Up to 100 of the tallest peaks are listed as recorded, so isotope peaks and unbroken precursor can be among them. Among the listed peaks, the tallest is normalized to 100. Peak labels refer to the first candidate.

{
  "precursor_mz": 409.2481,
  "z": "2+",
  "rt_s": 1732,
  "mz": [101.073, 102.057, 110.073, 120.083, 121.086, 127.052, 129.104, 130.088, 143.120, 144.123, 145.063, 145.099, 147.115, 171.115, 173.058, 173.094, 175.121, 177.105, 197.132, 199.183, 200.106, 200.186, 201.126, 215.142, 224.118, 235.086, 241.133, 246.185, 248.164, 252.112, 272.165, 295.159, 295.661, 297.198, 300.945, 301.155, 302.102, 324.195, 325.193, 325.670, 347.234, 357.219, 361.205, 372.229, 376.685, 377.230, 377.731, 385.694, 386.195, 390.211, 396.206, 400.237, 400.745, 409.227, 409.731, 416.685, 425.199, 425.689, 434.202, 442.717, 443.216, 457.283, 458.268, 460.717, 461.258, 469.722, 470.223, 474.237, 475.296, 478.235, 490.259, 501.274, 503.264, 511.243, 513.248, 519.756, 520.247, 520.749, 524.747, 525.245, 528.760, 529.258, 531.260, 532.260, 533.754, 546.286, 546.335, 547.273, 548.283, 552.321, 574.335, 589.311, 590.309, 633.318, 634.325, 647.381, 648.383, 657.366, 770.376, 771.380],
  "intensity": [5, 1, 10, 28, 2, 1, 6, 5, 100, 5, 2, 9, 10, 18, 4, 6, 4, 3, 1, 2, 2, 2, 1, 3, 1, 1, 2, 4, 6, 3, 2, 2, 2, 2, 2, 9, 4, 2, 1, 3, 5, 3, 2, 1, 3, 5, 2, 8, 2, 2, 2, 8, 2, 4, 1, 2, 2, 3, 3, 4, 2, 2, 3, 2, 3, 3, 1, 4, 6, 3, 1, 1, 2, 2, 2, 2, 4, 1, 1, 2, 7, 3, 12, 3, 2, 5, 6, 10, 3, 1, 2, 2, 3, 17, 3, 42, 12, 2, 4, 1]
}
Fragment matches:
- 147.115: y1
- 248.164: y2
- 347.234: y3
- 475.296: y4
- 546.335: y5
- 647.381: y6
- 324.195: y6^2+
- 171.115: b2
- 272.165: b3
- 129.104: y1-H2O
- 130.088: y1-NH3
- 457.283: y4-H2O
- 458.268: y4-NH3
- 325.193: b4-H2O
- 552.321: b6-H2O
- 143.120: a2
- 145.099: int(TA-CO)
- 173.094: int(TA)
- 197.132: int(IT-H2O)
- 200.106: int(AQ)
- 201.126: int(VT)
- 215.142: int(IT)
- 301.155: int(TAQ)
- 101.073: imm Q
- 144.123: a2 M+1
- 648.383: y6 M+1
Possible peptides:
* GITAQVTK: 0.99
Formula: C35H64N10O12; Calculated mass: 816.4705 Da; Precursor mass error: +13.6 ppm; Matched intensity: 51%

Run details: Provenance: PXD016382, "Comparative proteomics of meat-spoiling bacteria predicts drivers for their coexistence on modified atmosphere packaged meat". Digestion protease: trypsin. The spectra come from Q Exactive HF-X, and fragmentation was by HCD.